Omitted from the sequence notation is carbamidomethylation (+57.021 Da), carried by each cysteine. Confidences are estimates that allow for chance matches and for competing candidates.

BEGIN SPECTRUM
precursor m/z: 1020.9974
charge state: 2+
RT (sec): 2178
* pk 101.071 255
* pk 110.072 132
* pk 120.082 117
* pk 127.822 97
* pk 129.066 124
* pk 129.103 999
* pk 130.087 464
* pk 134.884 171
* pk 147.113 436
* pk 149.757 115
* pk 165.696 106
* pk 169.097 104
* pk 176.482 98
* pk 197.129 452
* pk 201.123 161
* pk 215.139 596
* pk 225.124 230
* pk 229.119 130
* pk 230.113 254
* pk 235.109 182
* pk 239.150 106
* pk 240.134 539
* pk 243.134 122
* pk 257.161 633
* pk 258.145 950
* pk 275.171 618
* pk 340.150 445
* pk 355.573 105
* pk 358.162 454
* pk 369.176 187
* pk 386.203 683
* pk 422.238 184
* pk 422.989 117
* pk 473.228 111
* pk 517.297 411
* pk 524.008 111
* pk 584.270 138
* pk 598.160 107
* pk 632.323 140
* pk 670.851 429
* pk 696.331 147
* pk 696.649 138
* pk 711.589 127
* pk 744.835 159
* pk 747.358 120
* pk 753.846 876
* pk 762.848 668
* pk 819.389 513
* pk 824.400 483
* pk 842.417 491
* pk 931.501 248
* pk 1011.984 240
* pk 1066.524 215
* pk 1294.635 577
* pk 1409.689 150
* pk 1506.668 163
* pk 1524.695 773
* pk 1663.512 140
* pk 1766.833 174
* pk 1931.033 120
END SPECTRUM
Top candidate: ELDLDDHRLSNTDLEQK (secure)
Modifications: none | Mass error: +2.1 ppm | Intensity explained: 67% | Protein: Potassium-transporting ATPase alpha chain 2 (Atp12a, Q9Z1W8) | Precursor neutral mass: 2039.980 Da
Ion assignments:
imm Q 101.071
imm H 110.072
y1-18 129.103
y1-17 130.087
y1 147.113
internal LS 201.123
a2 215.139
b2-18 225.124
internal LD 229.119
b2 243.134
y2-18 257.161
y2-17 258.145
y2 275.171
b3-18 340.150
b3 358.162
y3-18 386.203
y4 517.297
y5 632.323
y11^2 670.851
b12-18^2 696.331
b13-18^2 753.846
b13^2 762.848
b14^2 819.389
y14^2 842.417
precursor-18^2 1011.984
b13-18 1506.668
b13 1524.695
b15 1766.833

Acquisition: The specimen is from Mus musculus. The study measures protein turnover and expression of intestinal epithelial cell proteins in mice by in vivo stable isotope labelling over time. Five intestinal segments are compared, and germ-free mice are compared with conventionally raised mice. Sample details: treatment: germ-free. Cleaved with trypsin. Fragmentation type: HCD.